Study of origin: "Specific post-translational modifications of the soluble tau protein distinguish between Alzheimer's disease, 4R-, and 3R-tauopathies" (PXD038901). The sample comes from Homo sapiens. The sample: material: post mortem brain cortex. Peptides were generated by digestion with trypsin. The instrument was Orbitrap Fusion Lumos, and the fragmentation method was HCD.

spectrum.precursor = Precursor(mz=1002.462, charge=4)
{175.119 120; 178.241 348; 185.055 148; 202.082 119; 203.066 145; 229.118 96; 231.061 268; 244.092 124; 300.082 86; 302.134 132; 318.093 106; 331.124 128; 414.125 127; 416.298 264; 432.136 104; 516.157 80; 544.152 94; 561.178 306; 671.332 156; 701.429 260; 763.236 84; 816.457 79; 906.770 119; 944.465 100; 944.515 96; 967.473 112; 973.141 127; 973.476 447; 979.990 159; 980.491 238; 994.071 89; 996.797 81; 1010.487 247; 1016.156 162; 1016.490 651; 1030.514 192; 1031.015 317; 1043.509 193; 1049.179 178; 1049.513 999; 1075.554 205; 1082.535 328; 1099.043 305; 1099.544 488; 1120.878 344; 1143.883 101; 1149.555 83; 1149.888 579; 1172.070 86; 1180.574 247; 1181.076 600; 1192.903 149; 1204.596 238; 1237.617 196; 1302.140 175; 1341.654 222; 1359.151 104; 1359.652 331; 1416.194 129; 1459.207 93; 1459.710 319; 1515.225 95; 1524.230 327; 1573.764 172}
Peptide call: DDSNESDVVESLDEIYHTGTFAQIHEMQDLGDKLR, probability 0.99
Modifications: none; Calculated mass: 4005.8174 Da; Cleavages seen: 21 of 34; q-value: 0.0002; Protein's organism: Homo sapiens
Labelled peaks:
- y1, 175.119
- a2, 203.066
- b2, 231.061
- b3-H2O, 300.082
- int SDV, 302.134
- b3, 318.093
- int SNE, 331.124
- b4-H2O, 414.125
- y3, 416.298
- b4, 432.136
- b5-NH3, 544.152
- b5, 561.178
- y11²⁺, 671.332
- y6, 701.429
- b7, 763.236
- y7, 816.457
- y8, 944.515
- y25³⁺, 973.141
- y17²⁺, 979.990
- y17²⁺+i, 980.491
- y26³⁺, 1016.156
- y18²⁺, 1030.514
- y18²⁺+i, 1031.015
- y27³⁺, 1049.179
- y9, 1075.554
- y19²⁺, 1099.043
- y19²⁺+i, 1099.544
- y30³⁺, 1149.555
- y20-NH3²⁺, 1172.070
- y20²⁺, 1180.574
- y20²⁺+i, 1181.076
- y10, 1204.596
- y11, 1341.654
- y23²⁺, 1359.151
- y25²⁺, 1459.207
- y26-NH3²⁺, 1515.225